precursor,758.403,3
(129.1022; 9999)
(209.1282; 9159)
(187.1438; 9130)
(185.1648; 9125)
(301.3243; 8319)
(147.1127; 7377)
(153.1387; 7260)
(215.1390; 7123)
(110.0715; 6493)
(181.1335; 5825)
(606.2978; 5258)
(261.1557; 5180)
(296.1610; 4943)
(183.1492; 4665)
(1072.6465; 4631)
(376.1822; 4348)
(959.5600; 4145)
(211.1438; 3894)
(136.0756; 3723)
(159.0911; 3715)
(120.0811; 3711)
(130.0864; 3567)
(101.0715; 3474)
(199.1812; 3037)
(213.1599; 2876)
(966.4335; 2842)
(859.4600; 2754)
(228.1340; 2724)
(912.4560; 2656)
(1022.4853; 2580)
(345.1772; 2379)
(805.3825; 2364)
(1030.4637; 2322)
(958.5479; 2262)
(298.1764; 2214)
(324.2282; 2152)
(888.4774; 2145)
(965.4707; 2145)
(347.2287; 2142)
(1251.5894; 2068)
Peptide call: TLVQQLYTTLCIEQHQLNK [0.60]
Assignments: 147.1127 y1; 261.1557 y2; 215.1390 b2; 129.1022 y1-H2O; 130.0864 y1-NH3; 187.1438 a2; 101.0715 imm(Q); 110.0715 imm(H); 136.0756 imm(Y)

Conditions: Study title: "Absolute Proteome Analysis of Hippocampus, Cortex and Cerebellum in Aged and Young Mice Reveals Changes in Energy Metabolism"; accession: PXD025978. The sample derives from Mus musculus. Sample conditions: strain: C57BL/10J; extract: SDS lysate, MED FASP LysC and trypsin digest. Proteins were proteolysed with trypsin. Peptides were fragmented with HCD and the spectra were recorded on Q Exactive HF.